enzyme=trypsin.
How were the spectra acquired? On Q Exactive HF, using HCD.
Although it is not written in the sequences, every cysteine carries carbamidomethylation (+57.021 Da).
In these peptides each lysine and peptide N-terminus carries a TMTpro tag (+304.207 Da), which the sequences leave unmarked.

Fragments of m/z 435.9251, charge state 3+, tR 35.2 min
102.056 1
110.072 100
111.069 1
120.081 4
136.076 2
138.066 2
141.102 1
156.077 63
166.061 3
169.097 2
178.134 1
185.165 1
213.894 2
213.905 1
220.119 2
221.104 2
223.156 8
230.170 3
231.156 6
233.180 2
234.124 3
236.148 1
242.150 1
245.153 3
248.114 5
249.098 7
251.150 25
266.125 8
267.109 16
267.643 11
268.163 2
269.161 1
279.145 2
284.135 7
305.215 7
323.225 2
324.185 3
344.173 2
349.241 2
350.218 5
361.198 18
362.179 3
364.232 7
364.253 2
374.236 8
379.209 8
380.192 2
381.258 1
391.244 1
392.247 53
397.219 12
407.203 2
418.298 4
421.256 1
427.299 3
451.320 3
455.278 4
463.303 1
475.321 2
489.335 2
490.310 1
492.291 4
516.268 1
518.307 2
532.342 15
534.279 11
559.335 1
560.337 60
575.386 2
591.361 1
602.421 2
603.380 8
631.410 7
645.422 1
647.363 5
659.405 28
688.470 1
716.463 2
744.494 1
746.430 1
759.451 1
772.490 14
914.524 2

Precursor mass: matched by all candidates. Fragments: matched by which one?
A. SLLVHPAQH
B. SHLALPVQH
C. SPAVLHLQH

Candidate C, SPAVLHLQH. Matched fragment ions of the b and y series: 4 for A, 4 for B and 14 for C.

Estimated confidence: near certain
Marked peaks: 110.072 = immonium H, 138.066 = y1-H2O, 141.102 = int. PA-CO, 156.077 = y1, 169.097 = int. PA, 223.156 = int. LH-CO, 242.150 = int. LQ, 251.150 = int. LH, 266.125 = y2-H2O, 267.109 = y2-NH3, 267.643 = y4++, 268.163 = int. PAV, 284.135 = y2, 305.215 = tag ion, 324.185 = y5++, 350.218 = int. VLH, 364.232 = int. LHL, 364.253 = a1, 379.209 = y3-H2O, 380.192 = y3-NH3, 392.247 = b1, 397.219 = y3, 421.256 = int. AVLH, 455.278 = b6++, 463.303 = int. VLHL, 492.291 = int. LHLQ, 516.268 = y4-H2O, 518.307 = int. PAVLH, 532.342 = a3, 534.279 = y4, 560.337 = b3, 631.410 = a4, 647.363 = y5, 659.405 = b4, 744.494 = a5, 746.430 = y6, 772.490 = b5, 914.524 = y8